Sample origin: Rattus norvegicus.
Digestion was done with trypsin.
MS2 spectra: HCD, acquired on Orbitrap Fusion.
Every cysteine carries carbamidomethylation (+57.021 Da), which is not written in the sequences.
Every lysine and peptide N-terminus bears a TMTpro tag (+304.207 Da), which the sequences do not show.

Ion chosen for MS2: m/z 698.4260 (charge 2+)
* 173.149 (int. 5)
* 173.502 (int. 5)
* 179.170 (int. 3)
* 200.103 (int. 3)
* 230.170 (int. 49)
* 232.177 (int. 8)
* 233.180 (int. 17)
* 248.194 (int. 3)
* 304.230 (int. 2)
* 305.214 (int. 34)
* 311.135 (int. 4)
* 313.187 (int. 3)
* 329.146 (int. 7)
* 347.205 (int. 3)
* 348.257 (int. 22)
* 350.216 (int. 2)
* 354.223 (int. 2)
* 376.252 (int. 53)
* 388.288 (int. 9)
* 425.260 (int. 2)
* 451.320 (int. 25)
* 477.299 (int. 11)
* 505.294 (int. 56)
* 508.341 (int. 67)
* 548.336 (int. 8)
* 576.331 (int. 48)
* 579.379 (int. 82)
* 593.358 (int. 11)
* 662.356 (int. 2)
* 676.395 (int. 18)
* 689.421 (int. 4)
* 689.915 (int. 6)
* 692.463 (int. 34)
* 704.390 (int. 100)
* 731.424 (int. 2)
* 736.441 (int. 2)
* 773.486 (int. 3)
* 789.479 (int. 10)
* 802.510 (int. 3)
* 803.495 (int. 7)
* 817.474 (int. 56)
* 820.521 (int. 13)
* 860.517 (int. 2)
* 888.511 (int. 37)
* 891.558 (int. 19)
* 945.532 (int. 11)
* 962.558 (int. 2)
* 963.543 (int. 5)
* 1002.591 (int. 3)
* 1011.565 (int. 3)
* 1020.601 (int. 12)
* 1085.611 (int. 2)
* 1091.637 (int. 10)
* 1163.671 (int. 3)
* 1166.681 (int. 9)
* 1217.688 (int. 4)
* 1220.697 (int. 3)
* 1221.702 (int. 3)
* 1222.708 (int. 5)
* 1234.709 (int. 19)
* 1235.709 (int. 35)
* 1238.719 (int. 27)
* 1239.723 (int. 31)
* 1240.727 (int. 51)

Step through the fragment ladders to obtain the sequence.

A neutral mass of 1394.837 Da follows from the precursor at m/z 698.4260 with charge 2+.

The y series is read from the C-terminus and starts from water plus a proton (19.018):
y1 451.320: +432.302 = K(+304.21)
y2 508.341: +57.021 = G
y3 579.379: +71.038 = A
y4 692.463: +113.084 = L/I
y5 820.521: +128.058 = Q
y6 891.558: +71.037 = A
y7 1020.601: +129.043 = E
Gap from the last y ion to MH+: 375.24 = A with the terminal +304.21

Starting from a proton (1.007), the b series reads from the N-terminus:
b1 376.252: +375.245 = A with the terminal +304.21
b2 505.294: +129.042 = E
b3 576.331: +71.037 = A
b4 704.390: +128.059 = Q
b5 817.474: +113.084 = L/I
b6 888.511: +71.037 = A
b7 945.532: +57.021 = G
Remaining mass between the last b ion and MH+ - H2O: 432.30 = K(+304.21)

Peptide match AEAQIAGK; calc. mass 1394.838 Da. These steps cannot tell L from I.

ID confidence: 0.99
Ions assigned:
* 451.320 = y1
* 508.341 = y2
* 579.379 = y3
* 692.463 = y4
* 820.521 = y5
* 891.558 = y6
* 1020.601 = y7
* 376.252 = b1
* 505.294 = b2
* 576.331 = b3
* 704.390 = b4
* 817.474 = b5
* 888.511 = b6
* 945.532 = b7
* 803.495 = y5-NH3
* 1002.591 = y7-H2O
* 348.257 = a1
* 477.299 = a2
* 548.336 = a3
* 676.395 = a4
* 789.479 = a5
* 860.517 = a6
* 689.421 = precursor-H2O^2
* 689.915 = precursor-NH3^2
* 200.103 = internal AQ
* 311.135 = internal EAQ-H2O
* 313.187 = internal AQI
* 329.146 = internal EAQ
* 305.214 = intact tag